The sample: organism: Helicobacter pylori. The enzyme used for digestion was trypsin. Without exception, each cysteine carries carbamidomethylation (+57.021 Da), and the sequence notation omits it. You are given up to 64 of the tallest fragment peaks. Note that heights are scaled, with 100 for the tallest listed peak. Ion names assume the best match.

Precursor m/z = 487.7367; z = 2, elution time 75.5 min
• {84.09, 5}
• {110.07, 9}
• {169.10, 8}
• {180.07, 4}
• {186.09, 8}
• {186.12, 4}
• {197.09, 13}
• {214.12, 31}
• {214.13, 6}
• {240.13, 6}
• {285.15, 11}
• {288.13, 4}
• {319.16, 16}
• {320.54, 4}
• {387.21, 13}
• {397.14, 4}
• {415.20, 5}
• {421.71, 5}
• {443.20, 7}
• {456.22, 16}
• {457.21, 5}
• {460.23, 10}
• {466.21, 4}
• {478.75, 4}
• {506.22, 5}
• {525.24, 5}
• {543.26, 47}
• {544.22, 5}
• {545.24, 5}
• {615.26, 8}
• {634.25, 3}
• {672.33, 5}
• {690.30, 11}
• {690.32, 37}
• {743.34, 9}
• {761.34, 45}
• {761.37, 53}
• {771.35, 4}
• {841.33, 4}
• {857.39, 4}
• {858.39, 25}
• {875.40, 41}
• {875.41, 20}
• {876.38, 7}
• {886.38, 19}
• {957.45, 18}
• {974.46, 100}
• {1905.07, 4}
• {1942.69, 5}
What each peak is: 319.16 (y3), 456.22 (y4), 543.26 (y5), 690.32 (y6), 761.37 (y7), 875.40 (y8), 214.12 (b2), 285.15 (b3), 525.24 (y5-H2O), 672.33 (y6-H2O), 743.34 (y7-H2O), 857.39 (y8-H2O), 858.39 (y8-NH3), 197.09 (b2-NH3), 415.20 (b4-NH3), 186.12 (a2), 974.46 (p), 186.09 (int NA), 397.14 (int SHGD), 443.20 (int AFSH), 110.07 (imm(H))
Best candidate: VNAFSHGDK (99%)
Modifications: none; Formula: C42H63N13O14; Theoretical neutral mass: 973.4617 Da; Mass error: -3.0 ppm; Explained intensity: 65%; Bonds covered: 6 of 8; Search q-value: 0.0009; Source protein: HAMP domain-containing protein (EGM89_02090, A0AB74KT75); Position in protein: 246-254; Taxon: Helicobacter pylori; Order not fixed by the main ion series: G7-K9